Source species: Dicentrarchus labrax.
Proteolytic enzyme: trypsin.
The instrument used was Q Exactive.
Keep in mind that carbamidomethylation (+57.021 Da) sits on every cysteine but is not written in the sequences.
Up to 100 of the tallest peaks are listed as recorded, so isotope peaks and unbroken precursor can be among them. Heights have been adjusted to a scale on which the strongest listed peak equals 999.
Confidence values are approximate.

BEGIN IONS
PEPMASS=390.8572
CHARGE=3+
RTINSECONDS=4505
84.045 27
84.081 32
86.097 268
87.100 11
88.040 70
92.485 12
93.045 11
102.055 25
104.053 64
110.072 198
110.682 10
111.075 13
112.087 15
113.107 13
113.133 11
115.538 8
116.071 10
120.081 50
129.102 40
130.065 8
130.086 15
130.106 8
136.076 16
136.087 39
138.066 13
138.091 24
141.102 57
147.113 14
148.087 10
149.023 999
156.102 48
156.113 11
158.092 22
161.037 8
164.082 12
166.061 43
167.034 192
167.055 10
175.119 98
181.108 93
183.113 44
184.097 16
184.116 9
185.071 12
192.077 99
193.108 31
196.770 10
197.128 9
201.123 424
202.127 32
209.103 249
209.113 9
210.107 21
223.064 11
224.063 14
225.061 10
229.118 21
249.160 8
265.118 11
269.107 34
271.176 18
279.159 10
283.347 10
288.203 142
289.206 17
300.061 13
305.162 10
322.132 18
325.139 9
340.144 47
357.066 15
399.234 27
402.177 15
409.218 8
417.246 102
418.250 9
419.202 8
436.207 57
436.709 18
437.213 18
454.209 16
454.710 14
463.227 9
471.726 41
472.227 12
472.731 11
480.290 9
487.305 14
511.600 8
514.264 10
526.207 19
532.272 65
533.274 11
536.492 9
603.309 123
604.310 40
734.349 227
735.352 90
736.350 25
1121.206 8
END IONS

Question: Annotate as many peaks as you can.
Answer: y1 +R = 175.119; y2 +L = 288.203; y3 +E = 417.246; y4 +D = 532.272; y5 +A = 603.309; y6 +M = 734.349; y7^2+ +H = 436.207; y8^2+ +A = 471.726; b2 +DL = 229.118; y1-NH3 = 158.092; y2-NH3 = 271.176; y3-H2O = 399.234; y4-H2O = 514.264; b4-H2O = 419.202; a1 = 88.040; a2 = 201.123; internal AH-CO = 181.108; internal AH = 209.103; internal HM = 269.107; internal AHM = 340.144; immonium E-H2O = 84.045; immonium L/I = 86.097; immonium E = 102.055; immonium M = 104.053; immonium H = 110.072; immonium R-NH3 = 112.087; immonium L/I isotope = 87.100; immonium H isotope = 111.075; a2 isotope = 202.127; internal AH isotope = 210.107; y2 isotope = 289.206; y3 isotope = 418.250; y7^2+ isotope = 436.709; y7^2+ 2nd isotope = 437.213; y8^2+ isotope = 472.227; y8^2+ 2nd isotope = 472.731; y4 isotope = 533.274; y5 isotope = 604.310; y6 isotope = 735.352; y6 2nd isotope = 736.350

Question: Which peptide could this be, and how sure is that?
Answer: DLAHMADELR, probability 99%

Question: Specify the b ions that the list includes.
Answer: b2.